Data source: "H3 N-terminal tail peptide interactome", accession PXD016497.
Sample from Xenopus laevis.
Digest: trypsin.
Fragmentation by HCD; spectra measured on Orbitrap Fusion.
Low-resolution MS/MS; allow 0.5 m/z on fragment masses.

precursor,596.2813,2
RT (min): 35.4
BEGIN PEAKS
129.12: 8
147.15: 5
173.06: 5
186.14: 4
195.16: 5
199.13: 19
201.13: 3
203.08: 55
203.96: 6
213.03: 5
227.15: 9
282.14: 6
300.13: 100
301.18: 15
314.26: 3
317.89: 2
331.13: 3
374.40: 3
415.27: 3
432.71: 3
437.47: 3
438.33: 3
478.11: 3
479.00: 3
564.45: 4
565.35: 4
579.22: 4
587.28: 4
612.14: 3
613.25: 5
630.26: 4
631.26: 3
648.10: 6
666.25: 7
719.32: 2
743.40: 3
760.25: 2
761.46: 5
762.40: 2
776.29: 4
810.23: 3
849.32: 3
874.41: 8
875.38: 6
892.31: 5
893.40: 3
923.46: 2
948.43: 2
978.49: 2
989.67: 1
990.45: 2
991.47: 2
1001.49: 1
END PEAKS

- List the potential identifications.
  1. LLSTM[Oxidation]DNTPPS | near certain, 99%

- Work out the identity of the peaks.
    199.13 a_2
  203.08 y_2
  227.15 b_2
  282.14 y_3-18
  300.13 y_3
  314.26 b_3
  415.27 b_4
  587.28 p-18(2+)
  613.25 y_6-17
  630.26 y_6
  760.25 y_7-17
  874.41 b_8-18
  892.31 b_8
  893.40 b_8 13C
  948.43 y_9-17